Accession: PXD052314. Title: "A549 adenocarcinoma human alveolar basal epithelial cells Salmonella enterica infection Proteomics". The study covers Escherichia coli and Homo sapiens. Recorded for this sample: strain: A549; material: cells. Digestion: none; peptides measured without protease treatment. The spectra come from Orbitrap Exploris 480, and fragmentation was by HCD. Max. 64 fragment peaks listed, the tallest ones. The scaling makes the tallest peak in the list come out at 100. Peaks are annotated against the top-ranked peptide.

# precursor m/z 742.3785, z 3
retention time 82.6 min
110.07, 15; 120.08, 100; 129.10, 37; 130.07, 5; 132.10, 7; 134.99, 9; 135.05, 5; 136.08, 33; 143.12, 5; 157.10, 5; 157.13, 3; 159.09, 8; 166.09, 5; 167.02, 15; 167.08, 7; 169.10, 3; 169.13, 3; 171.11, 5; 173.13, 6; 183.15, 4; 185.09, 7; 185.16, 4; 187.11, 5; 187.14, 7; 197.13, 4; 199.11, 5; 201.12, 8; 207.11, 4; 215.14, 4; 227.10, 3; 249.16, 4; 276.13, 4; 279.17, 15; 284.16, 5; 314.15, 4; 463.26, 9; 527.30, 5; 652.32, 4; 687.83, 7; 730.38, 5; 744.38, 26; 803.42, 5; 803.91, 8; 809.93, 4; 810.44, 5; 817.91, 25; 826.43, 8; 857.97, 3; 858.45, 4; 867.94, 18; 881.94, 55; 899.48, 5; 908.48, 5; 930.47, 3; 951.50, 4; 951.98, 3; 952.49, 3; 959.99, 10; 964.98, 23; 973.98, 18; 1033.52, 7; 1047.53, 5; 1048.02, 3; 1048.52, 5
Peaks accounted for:
y1 132.10
y2 279.17
y4 463.26
b2 215.14
b11 2+ 652.32
b12 2+ 687.83
b13 2+ 744.38
b14 2+ 817.91
b15 2+ 881.94
b16 2+ 930.47
b17 2+ 973.98
b2-H2O 197.13
b17-H2O 2+ 964.98
a2 187.14
internal IG-CO 143.12
internal PS-CO 157.10
internal PS-H2O 167.08
internal IG 171.11
internal PS 185.09
internal PE-CO 199.11
internal PE 227.10
internal FQ 276.13
imm(F) 120.08
First choice: TIGNERFRCPEALFQPSFL
Probability correct: 0.50
Lower-ranked matches: TIGNERFRCPEAIFQPSFL, 0.50
The I/L forms fit the peaks equally well.
Observed mass: 2224.114 Da